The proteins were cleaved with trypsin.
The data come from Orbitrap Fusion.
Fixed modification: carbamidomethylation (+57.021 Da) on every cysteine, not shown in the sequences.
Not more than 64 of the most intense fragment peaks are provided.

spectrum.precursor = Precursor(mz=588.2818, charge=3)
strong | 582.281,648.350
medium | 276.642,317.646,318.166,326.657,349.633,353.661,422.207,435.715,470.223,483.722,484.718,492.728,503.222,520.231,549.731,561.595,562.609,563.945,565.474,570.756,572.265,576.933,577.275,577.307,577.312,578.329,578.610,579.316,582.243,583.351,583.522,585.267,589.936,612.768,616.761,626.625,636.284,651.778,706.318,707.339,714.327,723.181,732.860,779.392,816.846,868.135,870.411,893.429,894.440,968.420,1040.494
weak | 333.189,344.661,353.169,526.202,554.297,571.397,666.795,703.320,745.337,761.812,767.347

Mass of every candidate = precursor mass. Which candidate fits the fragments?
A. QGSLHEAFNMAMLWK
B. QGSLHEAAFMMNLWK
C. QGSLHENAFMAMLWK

Option: A; peptide: QGSLHEAFNMAMLWK.

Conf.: very high, 99%
Identified fragments: 317.646 [b6-H2O^2]; 326.657 [b6^2]; 333.189 [y2]; 353.169 [b7-H2O^2]; 353.661 [b7-NH3^2]; 435.715 [b8^2]; 483.722 [b9-H2O^2]; 492.728 [b9^2]; 549.731 [b10-NH3^2]; 577.312 [y4]; 582.281 [precursor-H2O^3]; 585.267 [b11-NH3^2]; 648.350 [y5]; 706.318 [b7-NH3]; 779.392 [y6]; 870.411 [b8]; 893.429 [y7]; 894.440 [y7+i]; 1040.494 [y8]